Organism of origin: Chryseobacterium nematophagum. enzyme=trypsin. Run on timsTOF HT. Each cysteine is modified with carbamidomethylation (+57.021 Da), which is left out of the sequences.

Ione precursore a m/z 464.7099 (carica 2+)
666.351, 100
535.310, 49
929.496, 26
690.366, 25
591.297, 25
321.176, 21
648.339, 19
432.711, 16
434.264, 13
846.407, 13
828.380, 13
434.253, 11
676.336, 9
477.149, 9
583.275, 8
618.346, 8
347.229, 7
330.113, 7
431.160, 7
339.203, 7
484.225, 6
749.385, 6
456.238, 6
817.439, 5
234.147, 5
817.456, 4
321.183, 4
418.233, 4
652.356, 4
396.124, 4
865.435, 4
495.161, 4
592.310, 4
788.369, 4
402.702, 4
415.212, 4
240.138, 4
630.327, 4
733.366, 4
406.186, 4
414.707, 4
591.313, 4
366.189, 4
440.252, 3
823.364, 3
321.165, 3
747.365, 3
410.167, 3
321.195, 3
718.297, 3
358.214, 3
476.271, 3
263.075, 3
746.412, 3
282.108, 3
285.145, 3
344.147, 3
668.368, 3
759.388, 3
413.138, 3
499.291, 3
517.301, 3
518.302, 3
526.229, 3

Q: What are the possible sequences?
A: {"DM[Oxidation]MTISSK": "99%"}

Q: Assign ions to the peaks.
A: 234.147 -> y(2)+, 321.176 -> y(3)+, 434.264 -> y(4)+, 535.310 -> y(5)+, 666.351 -> y(6)+, 495.161 -> b(4)+, 517.301 -> y(5)-H2O+, 648.339 -> y(6)-H2O+, 749.385 -> y(7)-CH4SO+, 330.113 -> b(3)-CH4SO+, 431.160 -> b(4)-CH4SO+, 477.149 -> b(4)-H2O+, 432.711 -> prec-CH4SO++

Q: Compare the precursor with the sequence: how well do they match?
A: The m/z should be 464.7094 in theory, so the error is +1.2 ppm.

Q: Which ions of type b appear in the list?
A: b4.

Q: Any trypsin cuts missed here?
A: Missed cleavages: none.